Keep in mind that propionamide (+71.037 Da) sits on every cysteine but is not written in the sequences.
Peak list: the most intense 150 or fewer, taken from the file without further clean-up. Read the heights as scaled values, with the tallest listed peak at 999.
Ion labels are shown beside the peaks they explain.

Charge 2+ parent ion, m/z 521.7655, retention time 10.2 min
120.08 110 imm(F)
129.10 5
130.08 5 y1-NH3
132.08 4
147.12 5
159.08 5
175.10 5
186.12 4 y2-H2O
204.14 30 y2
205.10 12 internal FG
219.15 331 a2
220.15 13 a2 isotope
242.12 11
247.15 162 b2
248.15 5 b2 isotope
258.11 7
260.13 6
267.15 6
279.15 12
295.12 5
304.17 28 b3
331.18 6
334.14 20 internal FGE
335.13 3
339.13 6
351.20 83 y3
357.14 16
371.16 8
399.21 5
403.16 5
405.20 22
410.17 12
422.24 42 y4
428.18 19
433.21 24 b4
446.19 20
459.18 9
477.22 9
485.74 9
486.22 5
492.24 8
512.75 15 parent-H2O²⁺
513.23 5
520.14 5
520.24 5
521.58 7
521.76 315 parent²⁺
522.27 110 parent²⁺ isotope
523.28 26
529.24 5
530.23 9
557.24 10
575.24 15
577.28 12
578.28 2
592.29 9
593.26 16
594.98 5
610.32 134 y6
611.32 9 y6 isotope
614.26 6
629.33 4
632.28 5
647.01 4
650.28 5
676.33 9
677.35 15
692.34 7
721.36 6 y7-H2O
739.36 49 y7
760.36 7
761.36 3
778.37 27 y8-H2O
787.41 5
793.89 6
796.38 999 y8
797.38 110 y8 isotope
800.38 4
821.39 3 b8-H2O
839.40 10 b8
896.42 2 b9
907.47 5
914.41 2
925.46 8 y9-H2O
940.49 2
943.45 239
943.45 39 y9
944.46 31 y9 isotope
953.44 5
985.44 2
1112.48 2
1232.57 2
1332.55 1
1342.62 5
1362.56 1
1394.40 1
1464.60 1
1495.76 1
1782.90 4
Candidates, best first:
  VFGESTAFGK	99%
Elemental formula: C48H71N11O15 | Theoretical neutral mass: 1041.5131 Da | Precursor error: +3.2 ppm | Matched intensity: 79% | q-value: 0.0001 | Precursor neutral mass: 1041.516 Da | Residues whose order the peaks leave open: S5-T6

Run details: organism=Dicentrarchus labrax. Conditions of this sample: run type: pooled QC. Proteins were cut into peptides with trypsin. For these measurements the instrument was TripleTOF 5600.